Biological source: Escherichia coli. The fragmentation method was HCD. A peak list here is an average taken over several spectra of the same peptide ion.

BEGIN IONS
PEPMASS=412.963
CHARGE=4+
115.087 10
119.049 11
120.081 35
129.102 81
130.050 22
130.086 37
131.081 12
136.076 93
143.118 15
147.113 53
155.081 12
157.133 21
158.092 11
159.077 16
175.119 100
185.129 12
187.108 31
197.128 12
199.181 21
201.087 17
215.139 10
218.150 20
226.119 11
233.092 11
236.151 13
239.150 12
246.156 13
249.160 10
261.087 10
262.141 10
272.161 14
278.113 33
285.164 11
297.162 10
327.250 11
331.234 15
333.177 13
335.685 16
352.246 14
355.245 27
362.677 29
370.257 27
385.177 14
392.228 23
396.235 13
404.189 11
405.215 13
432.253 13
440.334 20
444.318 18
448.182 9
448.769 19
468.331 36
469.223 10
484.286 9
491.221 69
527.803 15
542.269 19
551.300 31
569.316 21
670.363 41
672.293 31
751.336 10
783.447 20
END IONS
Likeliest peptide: YNSTESALLTHREK
Reliability: 99%
Calculated mass: 1647.8216 Da
Explained intensity: 38%
Backbone bonds with an ion: 9 of 13
Source protein: CsgBAC operon transcriptional regulatory protein (csgD, P52106)
Protein positions: 148-161
Protein's organism: Escherichia coli
Order not shown by the fragments: Y1-N2, S3-E5, R12-E13
Annotation: y1-H2O 129.102, y1-NH3 130.086, Y immonium 136.076, y1 147.113, b2-NH3 261.087, int. SAL 272.161, b2 278.113, y4(2+) 285.164, y5(2+) 335.685, y6(2+) 392.228, y3 432.253, b4-H2O 448.182, y7(2+) 448.769, y8(2+) 484.286, y9(2+) 527.803, y4-H2O 551.300, y4 569.316, y5 670.363, y6 783.447